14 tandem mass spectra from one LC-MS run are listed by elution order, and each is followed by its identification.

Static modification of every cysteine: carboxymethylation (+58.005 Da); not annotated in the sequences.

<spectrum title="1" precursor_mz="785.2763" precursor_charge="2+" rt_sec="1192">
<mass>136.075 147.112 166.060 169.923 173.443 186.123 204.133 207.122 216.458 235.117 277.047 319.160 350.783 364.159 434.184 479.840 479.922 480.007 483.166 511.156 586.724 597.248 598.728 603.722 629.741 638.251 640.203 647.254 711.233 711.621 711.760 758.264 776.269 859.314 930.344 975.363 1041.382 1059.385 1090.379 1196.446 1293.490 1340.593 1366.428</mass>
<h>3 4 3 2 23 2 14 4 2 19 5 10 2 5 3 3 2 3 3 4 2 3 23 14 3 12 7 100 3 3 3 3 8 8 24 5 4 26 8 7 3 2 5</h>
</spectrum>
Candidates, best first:
* CDPHEATCYDDGK [near certain, 99%]
Mods: only the fixed ones
Monoisotopic mass: 1568.5395 Da
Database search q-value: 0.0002
From protein: Fibronectin (FN1, P02751)
Residues: 2379-2391
Species: Homo sapiens
Residues whose order the peaks leave open: C1-D2
Labelled peaks:
- 147.112: y1+
- 204.133: y2+
- 319.160: y3+
- 434.184: y4+
- 597.248: y5+
- 758.264: y6+
- 859.314: y7+
- 930.344: y8+
- 1059.385: y9+
- 1196.446: y10+
- 598.728: y10++
- 1293.490: y11+
- 647.254: y11++
- 277.047: b2+
- 511.156: b4+
- 640.203: b5+
- 711.233: b6+
- 1366.428: b11+
- 186.123: y2-H2O+
- 1041.382: y9-H2O+
- 638.251: y11-H2O++
- 483.166: a4+
- 776.269: p-H2O++
- 207.122: int. PH-CO
- 235.117: int. PH
- 364.159: int. PHE
- 136.075: imm Y

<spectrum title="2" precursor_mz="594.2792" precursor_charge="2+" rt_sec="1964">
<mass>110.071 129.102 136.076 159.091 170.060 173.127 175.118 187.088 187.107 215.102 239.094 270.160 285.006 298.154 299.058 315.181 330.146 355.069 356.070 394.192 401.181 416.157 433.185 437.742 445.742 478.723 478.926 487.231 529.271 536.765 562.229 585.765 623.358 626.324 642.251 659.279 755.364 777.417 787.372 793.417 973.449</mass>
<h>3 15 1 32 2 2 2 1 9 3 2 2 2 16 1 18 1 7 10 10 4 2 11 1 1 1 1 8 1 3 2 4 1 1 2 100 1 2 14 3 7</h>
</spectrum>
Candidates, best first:
* DVWKPEPCR [near certain, 99%]
Mods: only the fixed ones
Monoisotopic mass: 1186.5441 Da
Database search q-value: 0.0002
Residues whose order the peaks leave open: P7-C8
Labelled peaks:
- 175.118: y1+
- 433.185: y3+
- 562.229: y4+
- 659.279: y5+
- 330.146: y5++
- 787.372: y6+
- 394.192: y6++
- 973.449: y7+
- 487.231: y7++
- 536.765: y8++
- 215.102: b2+
- 401.181: b3+
- 529.271: b4+
- 626.324: b5+
- 755.364: b6+
- 416.157: y3-NH3+
- 642.251: y5-NH3+
- 478.723: y7-NH3++
- 187.107: a2+
- 585.765: p-NH3++
- 315.181: int. WK
- 159.091: imm W

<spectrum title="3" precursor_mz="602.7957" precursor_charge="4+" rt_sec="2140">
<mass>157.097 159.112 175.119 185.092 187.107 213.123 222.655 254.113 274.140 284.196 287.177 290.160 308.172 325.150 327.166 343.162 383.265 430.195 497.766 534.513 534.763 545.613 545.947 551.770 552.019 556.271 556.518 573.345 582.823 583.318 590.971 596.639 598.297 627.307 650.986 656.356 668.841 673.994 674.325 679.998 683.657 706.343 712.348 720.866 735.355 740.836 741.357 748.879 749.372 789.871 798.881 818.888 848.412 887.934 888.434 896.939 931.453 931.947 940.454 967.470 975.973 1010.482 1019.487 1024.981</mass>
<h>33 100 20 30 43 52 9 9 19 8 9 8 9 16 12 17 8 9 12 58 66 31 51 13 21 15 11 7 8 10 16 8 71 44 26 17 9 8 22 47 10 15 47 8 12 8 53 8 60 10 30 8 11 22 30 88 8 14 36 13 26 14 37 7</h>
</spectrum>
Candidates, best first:
* SVSPSASPVVCYQSNRDELRR [near certain, 99%]
Mods: only the fixed ones
Monoisotopic mass: 2407.1550 Da
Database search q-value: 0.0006
From protein: Follistatin-related protein 1 (FSTL1, Q12841)
Residues: 103-123
Species: Homo sapiens
Residues whose order the peaks leave open: S1-V2, V10-C11, Y12-D17, L19-R20
Labelled peaks:
- 175.119: y1+
- 222.655: y3++
- 573.345: y4+
- 287.177: y4++
- 668.841: y10++
- 798.881: y12++
- 848.412: y13++
- 896.939: y14++
- 598.297: y14+++
- 940.454: y15++
- 627.307: y15+++
- 975.973: y16++
- 650.986: y16+++
- 1019.487: y17++
- 679.998: y17+++
- 712.348: y18+++
- 534.513: y18++++
- 741.357: y19+++
- 556.271: y19++++
- 187.107: b2+
- 274.140: b3+
- 740.836: y11-NH3++
- 789.871: y12-H2O++
- 887.934: y14-H2O++
- 888.434: y14-NH3++
- 931.453: y15-H2O++
- 931.947: y15-NH3++
- 967.470: y16-NH3++
- 1010.482: y17-H2O++
- 159.112: a2+
- 157.097: int. SP-CO
- 185.092: int. SP
- 343.162: int. SPSA
- 534.763: y18++++ isotope
- 556.518: y19++++ isotope

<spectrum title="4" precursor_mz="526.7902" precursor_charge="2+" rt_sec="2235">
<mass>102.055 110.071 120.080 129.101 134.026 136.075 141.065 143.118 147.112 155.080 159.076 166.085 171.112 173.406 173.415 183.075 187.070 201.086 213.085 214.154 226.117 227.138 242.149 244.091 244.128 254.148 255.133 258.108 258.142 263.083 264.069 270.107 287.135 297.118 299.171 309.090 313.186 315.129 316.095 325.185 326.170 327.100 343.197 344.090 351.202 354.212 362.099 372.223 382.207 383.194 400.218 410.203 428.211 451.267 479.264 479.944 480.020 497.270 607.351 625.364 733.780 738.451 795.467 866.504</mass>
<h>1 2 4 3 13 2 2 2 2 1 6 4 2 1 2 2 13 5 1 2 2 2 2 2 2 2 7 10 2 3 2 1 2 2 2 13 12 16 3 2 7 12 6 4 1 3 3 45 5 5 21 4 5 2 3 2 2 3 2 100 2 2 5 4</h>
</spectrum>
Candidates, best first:
* GEAGIPGVPGAK [near certain, 99%]
Mods: none
Monoisotopic mass: 1051.5662 Da
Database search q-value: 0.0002
From protein: Collagen alpha-1(III) chain (COL3A1, P02461)
Residues: 450-461
Species: Homo sapiens
Residues whose order the peaks leave open: G1-E2, P6-V8, P9-A11
Labelled peaks:
- 147.112: y1+
- 372.223: y4+
- 625.364: y7+
- 313.186: y7++
- 738.451: y8+
- 795.467: y9+
- 866.504: y10+
- 187.070: b2+
- 258.108: b3+
- 315.129: b4+
- 428.211: b5+
- 129.101: y1-H2O+
- 258.142: y3-NH3+
- 354.212: y4-H2O+
- 297.118: b4-H2O+
- 410.203: b5-H2O+
- 159.076: a2+
- 287.135: a4+
- 400.218: a5+
- 143.118: int. GI-CO
- 155.080: int. PG
- 171.112: int. GI
- 183.075: int. EA-H2O
- 201.086: int. EA
- 226.117: int. PGA
- 242.149: int. AGI
- 254.148: int. PGV
- 325.185: int. GIPG
- 351.202: int. PGVP
- 102.055: imm E

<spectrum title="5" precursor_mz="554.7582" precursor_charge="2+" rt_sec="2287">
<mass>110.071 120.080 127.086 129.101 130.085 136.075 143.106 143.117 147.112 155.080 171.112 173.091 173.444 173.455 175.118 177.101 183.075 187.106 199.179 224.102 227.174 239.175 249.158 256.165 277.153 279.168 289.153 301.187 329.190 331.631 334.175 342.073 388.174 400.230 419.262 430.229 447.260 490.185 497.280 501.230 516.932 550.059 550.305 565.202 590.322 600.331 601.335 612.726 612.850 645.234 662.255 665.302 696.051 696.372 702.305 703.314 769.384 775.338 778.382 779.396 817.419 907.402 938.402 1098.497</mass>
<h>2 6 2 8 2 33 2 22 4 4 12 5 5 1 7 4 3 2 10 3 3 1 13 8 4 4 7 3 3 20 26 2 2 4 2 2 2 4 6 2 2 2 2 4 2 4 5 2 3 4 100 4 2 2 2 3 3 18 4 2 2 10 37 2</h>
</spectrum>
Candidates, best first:
* AVYLPNCDR [near certain, 99%]
Mods: only the fixed ones
Monoisotopic mass: 1107.5019 Da
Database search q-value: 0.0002
From protein: Insulin-like growth factor-binding protein 5 (IGFBP5, P24593)
Residues: 213-221
Species: Homo sapiens
Residues whose order the peaks leave open: A1-V2, N6-D8
Labelled peaks:
- 175.118: y1+
- 565.202: y4+
- 662.255: y5+
- 331.631: y5++
- 775.338: y6+
- 388.174: y6++
- 938.402: y7+
- 171.112: b2+
- 334.175: b3+
- 447.260: b4+
- 645.234: y5-NH3+
- 143.117: a2+
- 419.262: a4+
- 249.158: int. YL-CO
- 277.153: int. YL
- 136.075: imm Y

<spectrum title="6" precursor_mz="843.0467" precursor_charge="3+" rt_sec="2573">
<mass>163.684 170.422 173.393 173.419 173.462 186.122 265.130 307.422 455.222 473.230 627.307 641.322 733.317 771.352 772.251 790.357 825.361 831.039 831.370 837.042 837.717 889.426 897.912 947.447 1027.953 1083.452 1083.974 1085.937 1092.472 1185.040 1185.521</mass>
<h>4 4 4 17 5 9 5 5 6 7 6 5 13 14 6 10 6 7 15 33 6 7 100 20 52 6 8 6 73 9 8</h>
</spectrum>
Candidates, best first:
* GTGKECVPNSNERYYGYTGAFR [very likely, 90%]
Mods: only the fixed ones
Monoisotopic mass: 2526.1234 Da
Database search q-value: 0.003
From protein: Serotransferrin (TF, Q29443)
Residues: 527-548
Species: Bos taurus
Residues whose order the peaks leave open: G1-T2, P8-E12, R13-R22
Labelled peaks:
- 627.307: y10++
- 897.912: y15++
- 947.447: y16++
- 1027.953: y17++
- 1092.472: y18++
- 771.352: y19+++
- 1185.040: y20++
- 790.357: y20+++
- 473.230: b5+
- 733.317: b7+
- 455.222: b5-H2O+
- 837.042: p-H2O+++
- 186.122: int. GK

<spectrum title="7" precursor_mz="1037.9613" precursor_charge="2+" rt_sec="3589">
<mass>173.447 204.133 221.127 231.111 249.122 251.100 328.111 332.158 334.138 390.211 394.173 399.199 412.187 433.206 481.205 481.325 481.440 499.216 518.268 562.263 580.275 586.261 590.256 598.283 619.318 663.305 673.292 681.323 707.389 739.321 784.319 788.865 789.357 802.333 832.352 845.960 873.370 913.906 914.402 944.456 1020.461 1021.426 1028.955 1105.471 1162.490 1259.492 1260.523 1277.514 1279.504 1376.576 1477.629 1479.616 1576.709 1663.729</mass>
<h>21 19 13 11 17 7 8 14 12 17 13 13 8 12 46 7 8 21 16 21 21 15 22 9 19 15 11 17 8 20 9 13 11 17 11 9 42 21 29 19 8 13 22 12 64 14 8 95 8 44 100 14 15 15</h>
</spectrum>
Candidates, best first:
* FTYSVTVDGCTSHTGAWGK [near certain, 99%]
Mods: only the fixed ones
Monoisotopic mass: 2073.9102 Da
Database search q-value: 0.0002
From protein: Collagen alpha-1(I) chain (COL1A1, P02452)
Residues: 1406-1424
Species: Homo sapiens
Residues whose order the peaks leave open: F1-T2, T11-H13, G15-A16, G18-K19
Labelled peaks:
- 204.133: y2+
- 390.211: y3+
- 518.268: y5+
- 619.318: y6+
- 944.456: y9+
- 1105.471: y10+
- 1162.490: y11+
- 1277.514: y12+
- 1376.576: y13+
- 1477.629: y14+
- 739.321: y14++
- 1576.709: y15+
- 1663.729: y16+
- 913.906: y17++
- 249.122: b2+
- 412.187: b3+
- 499.216: b4+
- 598.283: b5+
- 1259.492: y12-H2O+
- 231.111: b2-H2O+
- 394.173: b3-H2O+
- 481.205: b4-H2O+
- 580.275: b5-H2O+
- 681.323: b6-H2O+
- 221.127: a2+
- 1028.955: p-H2O++
- 251.100: int. YS
- 914.402: y17++ isotope

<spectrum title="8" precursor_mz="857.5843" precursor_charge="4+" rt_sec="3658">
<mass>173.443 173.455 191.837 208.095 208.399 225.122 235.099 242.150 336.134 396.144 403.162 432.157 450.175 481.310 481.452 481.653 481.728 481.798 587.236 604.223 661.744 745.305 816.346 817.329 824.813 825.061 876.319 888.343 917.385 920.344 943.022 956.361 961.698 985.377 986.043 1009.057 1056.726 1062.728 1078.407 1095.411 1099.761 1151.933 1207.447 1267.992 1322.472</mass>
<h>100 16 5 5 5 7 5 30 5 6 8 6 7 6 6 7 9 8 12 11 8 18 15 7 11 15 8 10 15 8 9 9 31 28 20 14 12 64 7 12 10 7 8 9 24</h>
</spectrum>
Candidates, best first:
* IQCAAGYEQSEHNVCQDIDECTAGTHNCR [near certain, 99%]
Mods: only the fixed ones
Monoisotopic mass: 3426.3129 Da
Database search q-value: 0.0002
From protein: EGF-containing fibulin-like extracellular matrix protein 1 (EFEMP1, Q12805)
Residues: 157-185
Species: Homo sapiens
Residues whose order the peaks leave open: I1-Q2, G6-Y7, E8-E11, H12-V14, C15-I18, G24-T25, C28-R29
Labelled peaks:
- 336.134: y2+
- 450.175: y3+
- 587.236: y4+
- 745.305: y6+
- 816.346: y7+
- 917.385: y8+
- 1078.407: y9+
- 1207.447: y10+
- 604.223: y10++
- 1322.472: y11+
- 661.744: y11++
- 920.344: y15++
- 1095.411: y18++
- 888.343: y22+++
- 961.698: y24+++
- 985.377: y25+++
- 1009.057: y26+++
- 1062.728: y27+++
- 242.150: b2+
- 403.162: b3+
- 225.122: b2-NH3+
- 432.157: int. QCAA

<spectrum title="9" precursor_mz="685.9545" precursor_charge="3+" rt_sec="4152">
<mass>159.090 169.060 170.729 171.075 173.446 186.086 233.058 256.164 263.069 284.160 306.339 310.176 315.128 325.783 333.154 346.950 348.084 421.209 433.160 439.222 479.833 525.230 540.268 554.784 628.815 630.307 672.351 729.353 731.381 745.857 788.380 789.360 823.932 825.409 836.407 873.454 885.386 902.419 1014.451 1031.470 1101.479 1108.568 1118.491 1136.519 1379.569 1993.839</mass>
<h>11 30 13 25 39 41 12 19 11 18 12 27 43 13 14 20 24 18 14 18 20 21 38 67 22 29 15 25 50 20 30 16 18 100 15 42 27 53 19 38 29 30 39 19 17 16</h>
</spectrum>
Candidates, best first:
* GQELCADYSENTFTEYK [near certain, 99%]
Mods: only the fixed ones
Monoisotopic mass: 2054.8415 Da
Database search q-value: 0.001
Residues whose order the peaks leave open: G1-Q2, L4-Y8, T12-F13, Y16-K17
Labelled peaks:
- 310.176: y2+
- 439.222: y3+
- 540.268: y4+
- 788.380: y6+
- 902.419: y7+
- 1031.470: y8+
- 1118.491: y9+
- 186.086: b2+
- 315.128: b3+
- 421.209: y3-H2O+
- 885.386: y7-NH3+
- 1014.451: y8-NH3+
- 1101.479: y9-NH3+
- 1379.569: y11-NH3+
- 169.060: b2-NH3+
- 348.084: int. CAD

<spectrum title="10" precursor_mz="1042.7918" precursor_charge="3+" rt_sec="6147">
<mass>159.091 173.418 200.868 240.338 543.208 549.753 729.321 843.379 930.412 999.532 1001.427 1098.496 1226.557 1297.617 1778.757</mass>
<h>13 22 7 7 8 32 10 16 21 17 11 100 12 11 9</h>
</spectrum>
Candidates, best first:
* GFTWTTGDQDTAFTNWAQPASGGPCPAQR [very likely, 90%]
Mods: only the fixed ones
Monoisotopic mass: 3125.3574 Da
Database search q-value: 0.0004
From protein: Endosialin (CD248, Q9HCU0)
Residues: 102-130
Species: Homo sapiens
Residues whose order the peaks leave open: G1-W16, P19-A20, P24-R29
Labelled peaks:
- 729.321: y6+
- 843.379: y8+
- 930.412: y9+
- 1098.496: y11+
- 549.753: y11++
- 1226.557: y12+
- 1297.617: y13+
- 159.091: imm W

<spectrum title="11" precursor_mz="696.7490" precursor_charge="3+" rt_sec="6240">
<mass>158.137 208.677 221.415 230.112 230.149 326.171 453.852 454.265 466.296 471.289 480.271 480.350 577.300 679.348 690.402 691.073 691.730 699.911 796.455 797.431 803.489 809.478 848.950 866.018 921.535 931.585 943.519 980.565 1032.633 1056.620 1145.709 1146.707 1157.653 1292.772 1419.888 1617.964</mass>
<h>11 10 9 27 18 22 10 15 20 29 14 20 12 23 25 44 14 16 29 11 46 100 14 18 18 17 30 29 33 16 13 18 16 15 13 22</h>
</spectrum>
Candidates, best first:
* KTQIPEVFLTKILESTLK [near certain, 99%]
Mods: none
Monoisotopic mass: 2087.2242 Da
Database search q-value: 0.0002
From protein: Vitamin D-binding protein (GC, Q3MHN5)
Residues: 352-369
Species: Bos taurus
Residues whose order the peaks leave open: P5-V7, L13-K18
Labelled peaks:
- 690.402: y6+
- 803.489: y7+
- 931.585: y8+
- 466.296: y8++
- 1032.633: y9+
- 1145.709: y10+
- 1292.772: y11+
- 1617.964: y14+
- 809.478: y14++
- 866.018: y15++
- 980.565: y17++
- 230.149: b2+
- 471.289: b4+
- 796.455: b7+
- 943.519: b8+
- 1056.620: b9+
- 1157.653: b10+
- 699.911: b12++
- 921.535: y16-NH3++
- 454.265: b4-NH3+
- 691.073: p-NH3+++
- 230.112: int. TQ
- 326.171: int. PEV
- 1146.707: y10+ isotope

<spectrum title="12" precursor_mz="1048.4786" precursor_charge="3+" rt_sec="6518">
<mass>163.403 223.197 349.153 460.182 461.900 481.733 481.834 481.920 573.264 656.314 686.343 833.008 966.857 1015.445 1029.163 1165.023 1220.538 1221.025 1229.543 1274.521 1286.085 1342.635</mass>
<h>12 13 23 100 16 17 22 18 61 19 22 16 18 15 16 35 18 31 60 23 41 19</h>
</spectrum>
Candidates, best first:
* [Gln->pyro-Glu]-QGYQLIEGNQVLHSFTAVCQDDGTWHR [very likely, 90%]
Mods: cyclisation to pyroglutamate on the N-terminus
Monoisotopic mass: 3142.4203 Da
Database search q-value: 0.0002
From protein: Complement C1r subcomponent (C1R, P00736)
Residues: 340-366
Species: Homo sapiens
Residues whose order the peaks leave open: Q1-Q4, G8-A17, V18-R27
Labelled peaks:
- 1274.521: y10+
- 1165.023: y20++
- 1229.543: y21++
- 1286.085: y22++
- 1342.635: y23++
- 460.182: b4+
- 573.264: b5+
- 686.343: b6+
- 1220.538: y21-H2O++
- 1221.025: y21-NH3++
- 349.153: int. GYQ

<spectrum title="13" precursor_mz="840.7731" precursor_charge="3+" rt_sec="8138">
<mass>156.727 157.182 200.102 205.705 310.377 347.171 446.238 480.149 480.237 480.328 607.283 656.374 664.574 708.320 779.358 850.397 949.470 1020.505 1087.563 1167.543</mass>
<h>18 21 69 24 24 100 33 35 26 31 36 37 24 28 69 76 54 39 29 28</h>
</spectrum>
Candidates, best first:
* AQFVPLPVSVSVEFAVAATDCIAK [very likely, 90%]
Mods: only the fixed ones
Monoisotopic mass: 2519.2982 Da
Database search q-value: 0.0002
From protein: Alpha-2-HS-glycoprotein (AHSG, P12763)
Residues: 188-211
Species: Bos taurus
Residues whose order the peaks leave open: A1-Q2, P5-L6, P7-F14, T19-K24
Labelled peaks:
- 708.320: y6+
- 779.358: y7+
- 850.397: y8+
- 949.470: y9+
- 1020.505: y10+
- 1087.563: y21++
- 200.102: b2+
- 347.171: b3+
- 446.238: b4+
- 656.374: b6+

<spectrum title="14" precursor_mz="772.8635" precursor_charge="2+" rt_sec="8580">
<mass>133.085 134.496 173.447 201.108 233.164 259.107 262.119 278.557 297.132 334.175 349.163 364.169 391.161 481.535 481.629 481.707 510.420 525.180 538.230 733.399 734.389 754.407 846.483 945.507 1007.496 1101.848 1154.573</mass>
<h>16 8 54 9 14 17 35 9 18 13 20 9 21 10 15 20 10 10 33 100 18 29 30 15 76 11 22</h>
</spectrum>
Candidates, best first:
* [Acetyl]-SFNFCLPNLSFR [very likely, 90%]
Mods: acetylation on the N-terminus
Monoisotopic mass: 1543.7129 Da
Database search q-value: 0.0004
Residues whose order the peaks leave open: S1-N3, P7-R12
Labelled peaks:
- 733.399: y6+
- 846.483: y7+
- 1007.496: y8+
- 1154.573: y9+
- 391.161: b3+
- 538.230: b4+
- 259.107: b2-H2O+
- 262.119: int. FN

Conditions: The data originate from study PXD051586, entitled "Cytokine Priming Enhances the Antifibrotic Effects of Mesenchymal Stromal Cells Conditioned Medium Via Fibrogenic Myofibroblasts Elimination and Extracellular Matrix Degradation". This one is from Homo sapiens. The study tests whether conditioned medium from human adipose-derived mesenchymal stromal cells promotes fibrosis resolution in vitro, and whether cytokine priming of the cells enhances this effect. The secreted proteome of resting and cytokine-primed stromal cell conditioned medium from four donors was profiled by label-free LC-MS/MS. Sample conditions: strain: adipose-derived mesenchymal stromal cells; material: conditioned medium; treatment: none (resting); extract: proteins retained on 3 kDa filter. Enzyme: trypsin. What were the spectra measured on? Orbitrap Fusion.